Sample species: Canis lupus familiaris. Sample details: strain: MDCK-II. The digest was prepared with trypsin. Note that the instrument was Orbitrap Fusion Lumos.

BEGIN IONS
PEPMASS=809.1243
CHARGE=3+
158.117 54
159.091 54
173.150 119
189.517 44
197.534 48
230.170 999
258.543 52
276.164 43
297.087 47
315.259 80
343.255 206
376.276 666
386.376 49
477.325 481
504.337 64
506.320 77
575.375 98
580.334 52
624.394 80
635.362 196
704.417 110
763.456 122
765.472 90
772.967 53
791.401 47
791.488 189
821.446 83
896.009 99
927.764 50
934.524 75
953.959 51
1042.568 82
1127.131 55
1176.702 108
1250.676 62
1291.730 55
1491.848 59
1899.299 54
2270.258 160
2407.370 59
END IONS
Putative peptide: (+229.16)-LYEWISIDK(+229.16)DEAGAK(+229.16)
Chance of being right: 0.99
Lower-ranked matches: none in contention
Calculated monoisotopic mass: 2424.3509 Da
Bond coverage: 11 of 14
Order not shown by the fragments: S6-I7, K9-D10, G13-A14
Fragment matches: 376.276 (y1) | 504.337 (y3) | 575.375 (y4) | 704.417 (y5) | 1176.702 (y7) | 1291.730 (y8) | 1491.848 (y10) | 896.009 (y12++) | 343.255 (b1) | 506.320 (b2) | 635.362 (b3) | 821.446 (b4) | 934.524 (b5) | 315.259 (a1) | 159.091 (Imm-W) | 230.170 (cleaved tag)